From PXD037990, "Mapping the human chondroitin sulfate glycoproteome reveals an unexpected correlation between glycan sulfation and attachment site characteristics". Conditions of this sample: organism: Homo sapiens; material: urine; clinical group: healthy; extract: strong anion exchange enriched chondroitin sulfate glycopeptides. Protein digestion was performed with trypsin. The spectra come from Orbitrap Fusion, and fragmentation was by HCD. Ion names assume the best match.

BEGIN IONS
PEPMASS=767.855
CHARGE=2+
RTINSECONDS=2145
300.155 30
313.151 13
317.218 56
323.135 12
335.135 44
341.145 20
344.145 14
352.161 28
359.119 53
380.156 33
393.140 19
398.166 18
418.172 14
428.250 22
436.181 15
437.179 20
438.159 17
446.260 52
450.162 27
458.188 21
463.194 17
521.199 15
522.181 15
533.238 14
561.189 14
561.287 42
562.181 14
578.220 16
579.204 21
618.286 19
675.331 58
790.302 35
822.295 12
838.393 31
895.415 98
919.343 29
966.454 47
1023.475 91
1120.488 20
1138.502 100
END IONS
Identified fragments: 300.155 = b_3, 317.218 = y_3, 335.135 = int GYN, 341.145 = int PN(deam)GA, 344.145 = int DEV, 359.119 = int NDE, 393.140 = int YND, 398.166 = int PN(deam)GAG, 428.250 = y_4-H2O, 446.260 = y_4, 450.162 = int GYND, 458.188 = int NDEV, 522.181 = int YNDE, 561.287 = y_5, 618.286 = y_12^2, 675.331 = y_6, 838.393 = y_7, 895.415 = y_8, 966.454 = y_9, 1023.475 = y_10, 1120.488 = y_11-H2O, 1138.502 = y_11
Peptide call: LEGPN(deam)GAGYNDEVAK [0.99]
PTMs: deamidation on N5; Molecular formula: C65H99N17O26; Intensity explained: 73%; Cleavages seen: 10 of 14; Precursor neutral mass: 1533.695 Da